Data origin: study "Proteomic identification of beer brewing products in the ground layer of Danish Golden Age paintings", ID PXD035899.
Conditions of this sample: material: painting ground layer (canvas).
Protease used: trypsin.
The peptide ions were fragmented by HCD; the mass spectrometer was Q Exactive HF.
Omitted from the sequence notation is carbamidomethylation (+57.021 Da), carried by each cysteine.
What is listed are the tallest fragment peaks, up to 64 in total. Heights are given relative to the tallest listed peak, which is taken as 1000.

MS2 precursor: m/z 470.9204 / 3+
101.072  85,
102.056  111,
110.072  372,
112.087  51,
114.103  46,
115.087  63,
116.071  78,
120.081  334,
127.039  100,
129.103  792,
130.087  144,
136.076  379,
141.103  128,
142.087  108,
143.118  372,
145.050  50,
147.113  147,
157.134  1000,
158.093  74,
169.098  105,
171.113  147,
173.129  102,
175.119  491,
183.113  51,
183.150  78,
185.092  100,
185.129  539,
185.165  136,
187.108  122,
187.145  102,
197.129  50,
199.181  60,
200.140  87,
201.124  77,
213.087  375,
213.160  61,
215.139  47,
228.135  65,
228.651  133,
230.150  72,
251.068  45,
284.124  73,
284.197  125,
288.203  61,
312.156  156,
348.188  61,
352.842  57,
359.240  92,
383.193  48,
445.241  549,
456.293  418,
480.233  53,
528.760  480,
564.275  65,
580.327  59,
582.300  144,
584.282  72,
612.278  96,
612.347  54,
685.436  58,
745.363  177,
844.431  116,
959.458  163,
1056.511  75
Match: ALVAPDVYHPGGSK, 99%
Elemental formula: C64H99N17O19 | Precursor mass error: +6.4 ppm | Matched intensity: 67% | Bond coverage: 10 of 13
Matched peaks: 157.134 [a2]; 129.103 [y1-H2O]; 445.241 [y5]; 185.129 [b2]; 528.760 [y10++]; 136.076 [imm(Y)]; 213.087 [PD internal]; 143.118 [VA-CO internal]; 110.072 [imm(H)]; 745.363 [y7]; 959.458 [y9]; 312.156 [PDV internal]; 171.113 [VA internal]; 147.113 [y1]; 130.087 [y1-NH3]; 582.300 [y6]; 185.165 [LV-CO internal]; 141.103 [AP-CO internal]; 284.197 [b3]; 844.431 [y8]; 169.098 [AP internal]; 185.092 [PD-CO internal]; 612.278 [PDVYH internal]; 1056.511 [y10]; 284.124 [APD internal]; 564.275 [y11++]; 348.188 [y4]; 213.160 [LV internal]; 480.233 [y9++]; 383.193 [VAPD internal]